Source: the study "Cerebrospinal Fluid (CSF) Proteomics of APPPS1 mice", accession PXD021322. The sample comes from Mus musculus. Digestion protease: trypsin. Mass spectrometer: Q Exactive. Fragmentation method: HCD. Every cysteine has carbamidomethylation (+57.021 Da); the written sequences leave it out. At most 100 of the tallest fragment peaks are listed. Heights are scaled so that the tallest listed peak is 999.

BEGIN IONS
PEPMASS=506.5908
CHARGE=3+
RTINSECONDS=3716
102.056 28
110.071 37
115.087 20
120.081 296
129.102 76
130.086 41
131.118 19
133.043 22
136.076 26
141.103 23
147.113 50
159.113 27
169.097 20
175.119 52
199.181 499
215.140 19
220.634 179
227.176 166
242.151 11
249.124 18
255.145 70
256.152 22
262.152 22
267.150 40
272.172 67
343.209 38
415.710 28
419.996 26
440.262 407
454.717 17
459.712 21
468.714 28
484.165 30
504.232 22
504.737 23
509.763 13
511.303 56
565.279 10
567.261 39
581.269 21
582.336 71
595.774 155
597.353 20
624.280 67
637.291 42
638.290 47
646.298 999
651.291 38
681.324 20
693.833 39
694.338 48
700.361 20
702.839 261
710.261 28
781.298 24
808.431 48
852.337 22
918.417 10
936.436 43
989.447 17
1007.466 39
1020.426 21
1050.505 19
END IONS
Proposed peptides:
1) ILTGSSEPEAAPAPR with a sodium ion in place of a proton (+21.982 Da); the site is not settled [highly likely]
Taxon: Mus musculus
Fragment assignments: 175.119 [y1+] | 272.172 [y2+] | 343.209 [y3+] | 440.262 [y4+] | 220.634 [y4++] | 511.303 [y5+] | 256.152 [y5++] | 582.336 [y6+] | 808.431 [y8+] | 567.261 [y11++] | 595.774 [y12++] | 646.298 [y13++] | 702.839 [y14++] | 227.176 [b2+] | 936.436 [b9+] | 1007.466 [b10+] | 255.145 [y2-NH3+] | 637.291 [y13-H2O++] | 693.833 [y14-H2O++] | 918.417 [b9-H2O+] | 989.447 [b10-H2O+] | 199.181 [a2+] | 141.103 [int(AP-CO)] | 169.097 [int(AP)] | 215.140 [int(LT)] | 102.056 [E immonium] | 694.338 [y14-H2O++ 13C]